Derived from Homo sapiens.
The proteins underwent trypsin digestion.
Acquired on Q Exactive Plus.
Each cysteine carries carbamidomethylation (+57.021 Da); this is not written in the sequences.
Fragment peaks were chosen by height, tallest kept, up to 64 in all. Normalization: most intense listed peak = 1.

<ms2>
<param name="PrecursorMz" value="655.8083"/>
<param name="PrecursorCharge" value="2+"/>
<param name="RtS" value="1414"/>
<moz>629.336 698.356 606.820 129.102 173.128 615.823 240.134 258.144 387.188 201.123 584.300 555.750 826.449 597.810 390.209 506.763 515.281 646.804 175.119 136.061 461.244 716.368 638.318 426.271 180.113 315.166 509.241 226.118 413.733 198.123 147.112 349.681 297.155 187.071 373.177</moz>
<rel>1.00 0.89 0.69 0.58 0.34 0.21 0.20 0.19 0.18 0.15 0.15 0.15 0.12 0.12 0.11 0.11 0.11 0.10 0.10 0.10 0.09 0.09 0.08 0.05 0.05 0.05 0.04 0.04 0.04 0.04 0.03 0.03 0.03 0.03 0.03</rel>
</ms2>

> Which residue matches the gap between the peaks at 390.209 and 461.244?
Between the peaks lies a gap of 71.035, matching alanine (A), for which the residue mass is 71.037.

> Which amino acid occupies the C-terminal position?
The residue is arginine (R).

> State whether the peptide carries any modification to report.
Yes. To report: phosphorylation on S6.

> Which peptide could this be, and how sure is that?
SLGEKS[+79.9663]PAASGAR
Probability correct: 99%
Close rivals: none

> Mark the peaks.
y7	629.336
y8-H3PO4	698.356
precursor-H3PO4²⁺	606.820
a2	173.128
b3-H2O	240.134
b3	258.144
b4	387.188
b2	201.123
b6-H3PO4	584.300
y11²⁺	555.750
y9-H3PO4	826.449
y4	390.209
y11-H3PO4²⁺	506.763
b5	515.281
precursor-H2O²⁺	646.804
y1	175.119
y5	461.244
internal-GEK	315.166
y9-H3PO4²⁺	413.733
y8-H3PO4²⁺	349.681
internal-GEK-H2O	297.155
internal-GE	187.071

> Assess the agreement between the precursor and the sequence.
m/z calculated: 655.8086. Resulting error: -0.5 ppm.

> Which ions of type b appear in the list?
b2, b3, b4 and b5.